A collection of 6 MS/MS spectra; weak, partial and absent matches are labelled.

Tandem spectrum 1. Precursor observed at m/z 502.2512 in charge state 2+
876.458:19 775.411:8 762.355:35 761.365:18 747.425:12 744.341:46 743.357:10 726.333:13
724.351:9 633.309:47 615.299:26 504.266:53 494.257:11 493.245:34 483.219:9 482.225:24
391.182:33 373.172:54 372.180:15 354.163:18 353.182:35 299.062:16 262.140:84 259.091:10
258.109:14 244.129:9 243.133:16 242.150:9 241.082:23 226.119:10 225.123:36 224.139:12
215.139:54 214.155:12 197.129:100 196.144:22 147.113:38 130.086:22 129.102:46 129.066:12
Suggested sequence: Q[Deamidated]LQELEDK [0.80] or QLQ[Deamidated]ELEDK [0.15]
Observed mass: 1002.488 Da
Interpreted peaks (top candidate):
129.102 → y1-18
130.086 → y1-17
147.113 → y1
214.155 → int(LQ-28)
215.139 → a2
225.123 → b2-18
242.150 → int(LQ)
243.133 → b2
244.129 → y2-18
258.109 → int(QE)
262.140 → y2
353.182 → b3-18
354.163 → b3-17
372.180 → y6-18^2
373.172 → y3-18
391.182 → y3
482.225 → b4-18
493.245 → prec-18^2
504.266 → y4
615.299 → y5-18
633.309 → y5
724.351 → b6-18
743.357 → y6-18
744.341 → y6-17
761.365 → y6

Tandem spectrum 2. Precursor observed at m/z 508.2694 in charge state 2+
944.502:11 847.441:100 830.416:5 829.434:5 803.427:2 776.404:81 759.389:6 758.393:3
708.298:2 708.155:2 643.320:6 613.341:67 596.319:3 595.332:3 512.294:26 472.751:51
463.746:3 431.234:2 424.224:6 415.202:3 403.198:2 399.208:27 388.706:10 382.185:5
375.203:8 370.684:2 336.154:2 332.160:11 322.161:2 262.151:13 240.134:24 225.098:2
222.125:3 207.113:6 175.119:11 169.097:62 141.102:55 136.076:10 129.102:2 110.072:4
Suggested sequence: APAYTLHSR [0.99]
Modifications: none
Error: -0.4 ppm
Observed mass: 1014.524 Da
Interpreted peaks:
110.072 → imm H
136.076 → imm Y
141.102 → a2
169.097 → b2
175.119 → y1
222.125 → b3-18
225.098 → int(HS)
240.134 → b3
262.151 → y2
332.160 → int(PAY)
336.154 → int(AYT)
375.203 → a4
382.185 → y3-17
388.706 → y6^2
399.208 → y3
403.198 → b4
424.224 → y7^2
463.746 → y8-18^2
472.751 → y8^2
512.294 → y4
595.332 → y5-18
596.319 → y5-17
613.341 → y5
758.393 → y6-18
776.404 → y6
829.434 → y7-18
830.416 → y7-17
847.441 → y7
944.502 → y8

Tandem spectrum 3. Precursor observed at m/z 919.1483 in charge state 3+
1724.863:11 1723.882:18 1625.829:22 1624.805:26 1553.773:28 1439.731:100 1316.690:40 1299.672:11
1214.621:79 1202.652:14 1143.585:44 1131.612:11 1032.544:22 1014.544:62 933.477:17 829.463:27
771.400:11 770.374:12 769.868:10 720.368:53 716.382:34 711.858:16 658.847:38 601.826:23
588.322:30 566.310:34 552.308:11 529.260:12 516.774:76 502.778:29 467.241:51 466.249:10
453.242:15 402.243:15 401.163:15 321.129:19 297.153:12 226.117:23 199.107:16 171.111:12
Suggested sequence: TPSDKPVAHVVANPQAEGQLQWLNR [0.99]
Modifications: none
Error: +1.1 ppm
Observed mass: 2754.423 Da
Interpreted peaks:
171.111 → a2
199.107 → b2
226.117 → int(PQ)
297.153 → int(PQA)
401.163 → b4
402.243 → y3
467.241 → b9^2
516.774 → b10^2
529.260 → b5
566.310 → b11^2
588.322 → y4
601.826 → b12^2
658.847 → b13^2
711.858 → y12-17^2
716.382 → y5
720.368 → y12^2
771.400 → b15^2
829.463 → y6
933.477 → b9
1014.544 → y8
1032.544 → b10
1131.612 → b11
1143.585 → y9
1202.652 → b12
1214.621 → y10
1299.672 → b13-17
1316.690 → b13
1439.731 → y12
1553.773 → y13
1624.805 → y14
1723.882 → y15
1724.863 → b17-17

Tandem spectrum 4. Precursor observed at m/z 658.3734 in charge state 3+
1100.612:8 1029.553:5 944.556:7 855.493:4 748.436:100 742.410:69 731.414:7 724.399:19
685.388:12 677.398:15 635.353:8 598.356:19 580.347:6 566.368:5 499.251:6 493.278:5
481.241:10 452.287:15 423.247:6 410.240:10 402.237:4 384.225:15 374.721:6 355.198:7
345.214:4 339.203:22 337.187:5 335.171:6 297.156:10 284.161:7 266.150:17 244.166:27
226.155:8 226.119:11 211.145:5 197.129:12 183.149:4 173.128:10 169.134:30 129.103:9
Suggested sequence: IPLQPQAPVSSIGSPVGTPK [0.98]
Modifications: none
Error: -0.5 ppm
Observed mass: 1972.098 Da
Interpreted peaks:
129.103 → y1-18
169.134 → int(PV-28)
183.149 → a2
197.129 → int(PV)
211.145 → b2
226.119 → int(QP)
226.155 → y2-18
244.166 → y2
266.150 → int(PVS-18)
284.161 → int(PVS)
297.156 → int(PQA)
339.203 → int(PLQ)
345.214 → y3
355.198 → int(APVS)
384.225 → y4-18
402.237 → y4
452.287 → b4
493.278 → int(PQAPV)
580.347 → y6-18
598.356 → y6
635.353 → int(PLQPQA)
677.398 → b6
685.388 → y7
724.399 → y8-18
731.414 → b7-17
742.410 → y8
748.436 → b7
855.493 → y9
944.556 → b9
1029.553 → y11
1100.612 → b11-18

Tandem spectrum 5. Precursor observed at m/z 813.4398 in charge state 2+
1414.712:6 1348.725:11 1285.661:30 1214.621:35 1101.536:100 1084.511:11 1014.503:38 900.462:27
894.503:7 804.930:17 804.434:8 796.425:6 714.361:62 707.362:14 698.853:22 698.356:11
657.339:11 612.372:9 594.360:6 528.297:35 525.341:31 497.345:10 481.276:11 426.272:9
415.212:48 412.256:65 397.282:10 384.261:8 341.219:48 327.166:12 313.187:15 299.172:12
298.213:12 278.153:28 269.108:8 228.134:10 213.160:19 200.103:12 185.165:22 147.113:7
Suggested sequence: IVQALSNSVGEIHMK [0.99]
Modifications: none
Error: +2.7 ppm
Observed mass: 1624.865 Da
Interpreted peaks:
147.113 → y1
185.165 → a2
200.103 → int(QA)
213.160 → b2
228.134 → int(VQ)
269.108 → int(HM)
278.153 → y2
299.172 → int(VQA)
313.187 → int(QAL)
341.219 → b3
384.261 → a4
412.256 → b4
415.212 → y3
497.345 → a5
525.341 → b5
528.297 → y4
594.360 → b6-18
612.372 → b6
657.339 → y5
698.356 → y13-18^2
698.853 → y13-17^2
707.362 → y13^2
714.361 → y6
796.425 → b8-17
804.434 → prec-18^2
804.930 → prec-17^2
894.503 → b9-18
900.462 → y8
1014.503 → y9
1084.511 → y10-17
1101.536 → y10
1214.621 → y11
1285.661 → y12
1348.725 → b13

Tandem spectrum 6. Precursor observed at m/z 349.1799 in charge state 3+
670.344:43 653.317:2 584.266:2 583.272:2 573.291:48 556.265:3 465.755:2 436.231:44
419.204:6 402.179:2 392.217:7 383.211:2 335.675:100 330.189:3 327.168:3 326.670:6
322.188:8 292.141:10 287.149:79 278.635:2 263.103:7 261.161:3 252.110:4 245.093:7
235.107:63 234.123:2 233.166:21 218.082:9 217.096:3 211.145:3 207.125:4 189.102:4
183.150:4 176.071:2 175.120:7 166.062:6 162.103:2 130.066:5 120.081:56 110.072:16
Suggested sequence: N[Deamidated]FLPHNFR [0.99]
Modifications: deamidation on N1
Error: +3.6 ppm
Observed mass: 1044.518 Da
Interpreted peaks:
110.072 → imm H
120.081 → imm F
175.120 → y1
183.150 → int(LP-28)
211.145 → int(LP)
233.166 → int(FL-28)
235.107 → a2
245.093 → b2-18
252.110 → int(HN)
261.161 → int(FL)
263.103 → b2
278.635 → y4-17^2
287.149 → y4^2
322.188 → y2
335.675 → y5^2
392.217 → y6^2
419.204 → y3-17
436.231 → y3
465.755 → y7^2
556.265 → y4-17
573.291 → y4
653.317 → y5-17
670.344 → y5

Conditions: This sample is of Homo sapiens origin. Digestion protease: trypsin. Fragmentation was carried out by HCD.